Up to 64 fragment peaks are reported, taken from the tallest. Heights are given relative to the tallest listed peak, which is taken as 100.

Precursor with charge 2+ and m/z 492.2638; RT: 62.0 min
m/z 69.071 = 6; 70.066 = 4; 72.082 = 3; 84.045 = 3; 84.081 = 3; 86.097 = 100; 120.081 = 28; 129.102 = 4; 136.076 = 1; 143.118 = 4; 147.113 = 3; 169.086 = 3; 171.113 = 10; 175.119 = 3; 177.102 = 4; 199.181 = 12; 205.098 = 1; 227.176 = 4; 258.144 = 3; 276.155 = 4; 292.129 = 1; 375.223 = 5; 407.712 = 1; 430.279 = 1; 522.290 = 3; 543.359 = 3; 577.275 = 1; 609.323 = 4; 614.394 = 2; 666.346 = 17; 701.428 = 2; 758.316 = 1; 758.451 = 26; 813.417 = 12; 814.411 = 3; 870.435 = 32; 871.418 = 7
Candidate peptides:
1. IGFGSFVEK (98%)
Formula: C47H70N10O13
Theoretical neutral mass: 982.5124 Da
Error: +0.7 ppm
Order not fixed by the main ion series: none
Fragment assignments: 72.08 (imm(V)), 84.05 (imm(E-H2O)), 84.08 (imm(K-NH3)), 86.10 (imm(L/I)), 120.08 (imm(F)), 129.10 (y_1-H2O), 143.12 (a_2), 147.11 (y_1), 171.11 (b_2), 177.10 (internal-GF-CO), 205.10 (internal-GF), 258.14 (y_2-H2O), 276.16 (y_2), 292.13 (internal-FGS), 375.22 (y_3), 522.29 (y_4), 609.32 (y_5), 666.35 (y_6), 813.42 (y_7), 870.44 (y_8)

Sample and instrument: This sample is of Homo sapiens origin. Recorded for this sample: material: lung tissue; clinical group: adjacent non-malignant lung tissue; method: nanoLC-MS/MS, Q Exactive Plus, data-dependent, label-free. Digested with trypsin. Ions fragmented via HCD.